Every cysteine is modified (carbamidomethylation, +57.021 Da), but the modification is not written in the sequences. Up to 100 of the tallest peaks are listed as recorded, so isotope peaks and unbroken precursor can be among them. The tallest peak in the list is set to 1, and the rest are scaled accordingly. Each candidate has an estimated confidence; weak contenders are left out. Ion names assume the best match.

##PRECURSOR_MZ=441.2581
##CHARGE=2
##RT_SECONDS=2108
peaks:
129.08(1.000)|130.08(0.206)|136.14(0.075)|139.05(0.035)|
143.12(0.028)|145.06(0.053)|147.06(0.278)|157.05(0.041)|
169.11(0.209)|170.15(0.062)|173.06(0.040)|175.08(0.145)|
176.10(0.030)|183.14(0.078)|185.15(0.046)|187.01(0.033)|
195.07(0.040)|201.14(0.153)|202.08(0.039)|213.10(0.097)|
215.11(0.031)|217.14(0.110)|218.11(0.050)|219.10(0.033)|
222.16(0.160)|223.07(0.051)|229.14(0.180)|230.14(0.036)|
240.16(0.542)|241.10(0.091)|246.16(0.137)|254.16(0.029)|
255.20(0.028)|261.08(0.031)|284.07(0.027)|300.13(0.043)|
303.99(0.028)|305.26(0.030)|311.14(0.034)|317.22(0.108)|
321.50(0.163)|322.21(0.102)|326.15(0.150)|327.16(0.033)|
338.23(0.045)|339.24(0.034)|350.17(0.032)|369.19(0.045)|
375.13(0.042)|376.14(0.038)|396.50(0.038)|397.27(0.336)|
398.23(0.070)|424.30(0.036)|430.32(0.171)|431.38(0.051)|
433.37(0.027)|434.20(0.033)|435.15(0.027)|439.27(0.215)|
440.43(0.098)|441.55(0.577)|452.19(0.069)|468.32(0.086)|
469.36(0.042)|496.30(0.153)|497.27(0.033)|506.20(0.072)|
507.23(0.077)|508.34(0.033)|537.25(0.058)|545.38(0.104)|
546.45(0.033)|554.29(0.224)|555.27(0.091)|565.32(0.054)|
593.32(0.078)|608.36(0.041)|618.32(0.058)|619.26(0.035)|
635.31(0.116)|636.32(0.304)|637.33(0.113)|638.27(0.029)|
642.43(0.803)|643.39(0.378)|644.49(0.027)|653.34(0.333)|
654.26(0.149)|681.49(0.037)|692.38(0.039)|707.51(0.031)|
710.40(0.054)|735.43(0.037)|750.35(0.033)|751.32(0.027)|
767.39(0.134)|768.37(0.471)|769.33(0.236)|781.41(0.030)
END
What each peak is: 129.08 = y1-H2O+; 147.06 = y1+; 222.16 = b2-H2O+; 229.14 = y2-NH3+; 240.16 = b2+; 246.16 = y2+; 317.22 = y3+; 430.32 = y4+; 431.38 = y4+ iso1; 434.20 = b4-H2O+; 452.19 = b4+; 545.38 = y5+; 546.45 = y5+ iso1; 565.32 = b5+; 618.32 = b6-H2O+; 636.32 = b6+; 637.33 = b6+ iso1; 642.43 = y6+; 643.39 = y6+ iso1; 735.43 = b7+
Peptide: [Gln->pyro-Glu]-QKPDLAVK, 99%
Modified residues: cyclisation to pyroglutamate on the N-terminus; Monoisotopic mass: 880.5018 Da; Mass error: -0.2 ppm; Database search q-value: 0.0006; Measured neutral mass: 880.502 Da

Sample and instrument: Digestion of the proteins employed trypsin. Setup: Orbitrap Fusion, HCD. The fragment scans are low resolution (about ±0.5 m/z).